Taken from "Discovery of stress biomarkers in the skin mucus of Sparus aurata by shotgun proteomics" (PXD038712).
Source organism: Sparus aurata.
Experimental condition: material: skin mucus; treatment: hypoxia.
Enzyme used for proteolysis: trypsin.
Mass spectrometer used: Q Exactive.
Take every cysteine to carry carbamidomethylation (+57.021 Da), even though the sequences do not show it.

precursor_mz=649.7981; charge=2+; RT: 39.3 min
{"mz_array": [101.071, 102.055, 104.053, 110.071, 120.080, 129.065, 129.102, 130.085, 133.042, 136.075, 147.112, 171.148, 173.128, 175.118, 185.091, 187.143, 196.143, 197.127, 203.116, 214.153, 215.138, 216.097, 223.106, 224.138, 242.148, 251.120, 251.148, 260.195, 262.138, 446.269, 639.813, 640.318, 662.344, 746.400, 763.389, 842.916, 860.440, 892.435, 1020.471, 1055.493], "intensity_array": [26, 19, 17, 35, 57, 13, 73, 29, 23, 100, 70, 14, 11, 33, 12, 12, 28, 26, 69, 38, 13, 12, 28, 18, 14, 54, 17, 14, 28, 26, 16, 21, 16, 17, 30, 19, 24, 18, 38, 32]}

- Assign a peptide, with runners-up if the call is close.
  FMCNTQQELK
Chance of being right: 0.99

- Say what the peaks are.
  101.071 (immonium Q), 102.055 (immonium E), 104.053 (immonium M), 120.080 (immonium F), 129.102 (y1-18), 130.085 (y1-17), 133.042 (immonium C(cam)), 147.112 (y1), 251.120 (a2), 260.195 (y2), 746.400 (y6), 860.440 (y7), 1020.471 (y8)

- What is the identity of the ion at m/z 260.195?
  Ion: y2. m/z: 260.195. Corresponds to the last 2 residues (LK), charge 1+.

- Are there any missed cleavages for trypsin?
  None.

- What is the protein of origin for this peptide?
  GDP-mannose pyrophosphorylase Aa (GMPPA, A0A671XDT0), residues 91 to 100.